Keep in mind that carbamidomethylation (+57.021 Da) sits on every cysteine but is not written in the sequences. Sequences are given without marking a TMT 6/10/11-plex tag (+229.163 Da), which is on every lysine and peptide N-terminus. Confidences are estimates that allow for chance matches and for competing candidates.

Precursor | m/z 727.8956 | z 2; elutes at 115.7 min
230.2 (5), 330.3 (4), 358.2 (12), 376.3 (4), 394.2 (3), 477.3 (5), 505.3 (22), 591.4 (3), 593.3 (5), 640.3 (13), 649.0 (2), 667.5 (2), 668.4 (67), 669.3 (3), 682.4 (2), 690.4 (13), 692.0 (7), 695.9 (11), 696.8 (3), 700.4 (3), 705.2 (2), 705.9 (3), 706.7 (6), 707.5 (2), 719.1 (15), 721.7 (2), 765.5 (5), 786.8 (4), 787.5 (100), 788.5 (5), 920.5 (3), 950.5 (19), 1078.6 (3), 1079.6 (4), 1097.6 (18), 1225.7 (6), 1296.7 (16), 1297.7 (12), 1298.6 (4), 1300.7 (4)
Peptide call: QFYPPGCK
Chance of being right: 0.99
Alternative assignments: none
Mods: only the fixed ones
Chemical formula: C62[13C]8H105N13[15N]2O16S
Calculated monoisotopic mass: 1453.7794 Da
Share of listed intensity explained: 74%
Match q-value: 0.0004
Protein match: Thiol S-methyltransferase TMT1B (Tmt1b, Q562C4)
Protein positions: 86-93
Organism: Rattus norvegicus
Observed mass: 1453.777 Da
Fragment annotation: a1 (330.3), b1 (358.2), y1 (376.3), y5²⁺ (394.2), a2 (477.3), b2 (505.3), y3 (593.3), a3 (640.3), b3 (668.4), b3+i (669.3), y4 (690.4), parent-H2O²⁺ (719.1), b4 (765.5), y5 (787.5), y5+i (788.5), y6 (950.5), y7 (1097.6)

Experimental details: This sample is of Rattus norvegicus origin. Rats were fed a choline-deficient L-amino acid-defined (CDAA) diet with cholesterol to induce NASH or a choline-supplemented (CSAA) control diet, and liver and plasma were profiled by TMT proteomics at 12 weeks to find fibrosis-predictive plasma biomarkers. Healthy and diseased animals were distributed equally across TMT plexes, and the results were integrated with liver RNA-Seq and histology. The sample: strain: Han Wistar (RjHan:WI); time: 12 weeks on diet; diet: CDAA and CSAA animals mixed in one TMT plex. Digestion protease: trypsin. Fragmentation: CID; instrument: Orbitrap Fusion Lumos. Fragment m/z values are accurate only to about 0.5.